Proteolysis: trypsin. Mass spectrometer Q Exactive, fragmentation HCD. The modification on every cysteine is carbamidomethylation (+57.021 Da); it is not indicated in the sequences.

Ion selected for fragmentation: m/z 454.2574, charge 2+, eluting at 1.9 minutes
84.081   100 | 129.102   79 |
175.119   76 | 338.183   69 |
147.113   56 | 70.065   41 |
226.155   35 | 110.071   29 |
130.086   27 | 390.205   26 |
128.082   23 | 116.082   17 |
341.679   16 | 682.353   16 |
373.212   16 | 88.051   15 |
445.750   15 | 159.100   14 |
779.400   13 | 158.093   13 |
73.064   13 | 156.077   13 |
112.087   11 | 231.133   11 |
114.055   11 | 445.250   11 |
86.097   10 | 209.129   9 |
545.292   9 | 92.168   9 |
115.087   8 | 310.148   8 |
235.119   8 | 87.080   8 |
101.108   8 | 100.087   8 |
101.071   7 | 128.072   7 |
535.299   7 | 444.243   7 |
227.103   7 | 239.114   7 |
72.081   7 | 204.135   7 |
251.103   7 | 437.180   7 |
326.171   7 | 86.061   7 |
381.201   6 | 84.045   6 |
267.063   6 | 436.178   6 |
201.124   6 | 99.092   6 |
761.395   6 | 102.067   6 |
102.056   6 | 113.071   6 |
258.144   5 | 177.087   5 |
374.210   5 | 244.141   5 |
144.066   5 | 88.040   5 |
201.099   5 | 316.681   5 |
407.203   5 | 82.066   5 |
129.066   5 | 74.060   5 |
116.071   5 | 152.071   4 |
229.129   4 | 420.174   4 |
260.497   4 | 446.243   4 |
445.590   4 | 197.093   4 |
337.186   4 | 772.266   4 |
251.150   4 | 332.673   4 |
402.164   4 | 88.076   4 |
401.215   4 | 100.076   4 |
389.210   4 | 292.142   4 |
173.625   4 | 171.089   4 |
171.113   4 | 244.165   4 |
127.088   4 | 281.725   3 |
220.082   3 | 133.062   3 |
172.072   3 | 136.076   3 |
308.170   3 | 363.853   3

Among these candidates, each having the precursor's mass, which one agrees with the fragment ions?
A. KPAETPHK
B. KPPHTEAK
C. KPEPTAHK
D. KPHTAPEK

KPHTAPEK, labeled D.

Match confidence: 99%
Peak annotations: 147.113 y1 | 373.212 y3 | 444.243 y4 | 545.292 y5 | 682.353 y6 | 341.679 y6^2 | 779.400 y7 | 390.205 y7^2 | 226.155 b2 | 535.299 b5 | 316.681 b6^2 | 761.395 b7 | 381.201 b7^2 | 129.102 y1-H2O | 130.086 y1-NH3 | 258.144 y2-H2O | 332.673 y6-H2O^2 | 209.129 b2-NH3 | 308.170 b6-NH3^2 | 101.108 a1 | 445.250 prec-H2O^2 | 292.142 HTA-H2O internal | 310.148 HTA internal | 407.203 PHTA internal | 70.065 Imm-P | 74.060 Imm-T | 84.045 Imm-E-H2O | 84.081 Imm-K-NH3 | 102.056 Imm-E | 110.071 Imm-H